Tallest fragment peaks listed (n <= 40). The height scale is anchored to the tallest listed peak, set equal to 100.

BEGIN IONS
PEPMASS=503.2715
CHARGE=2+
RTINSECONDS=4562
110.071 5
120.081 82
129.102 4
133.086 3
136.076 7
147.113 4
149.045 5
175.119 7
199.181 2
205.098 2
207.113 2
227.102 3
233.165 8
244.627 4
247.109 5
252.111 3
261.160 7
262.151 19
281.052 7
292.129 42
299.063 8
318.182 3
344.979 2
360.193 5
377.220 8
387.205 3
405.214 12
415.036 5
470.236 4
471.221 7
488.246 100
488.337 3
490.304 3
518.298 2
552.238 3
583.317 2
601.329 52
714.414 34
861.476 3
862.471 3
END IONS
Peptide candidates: {"SGFLLPESR": "near certain"}
Monoisotopic mass: 1004.5291 Da
Precursor error: -0.6 ppm
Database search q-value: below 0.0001
Protein match: Mast cell carboxypeptidase A (Cpa3, P15089)
Species: Mus musculus
Observed mass: 1004.528 Da
Order not shown by the fragments: S1-G2, P6-E7
Peak identities: 175.119: y1 +R, 262.151: y2 +S, 488.246: y4 +PE, 244.627: y4(2+), 601.329: y5 +L, 714.414: y6 +L, 861.476: y7 +F, 292.129: b3 +SGF, 405.214: b4 +L, 518.298: b5 +L, 470.236: y4-H2O, 471.221: y4-NH3, 583.317: y5-H2O, 387.205: b4-H2O, 377.220: a4, 490.304: a5, 205.098: int GF, 227.102: int PE, 233.165: int FL-CO, 261.160: int FL, 318.182: int GFL, 120.081: imm. F

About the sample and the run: Sample source (organism): Mus musculus. Enzyme used for proteolysis: trypsin. Acquired on Orbitrap Exploris 480 with HCD.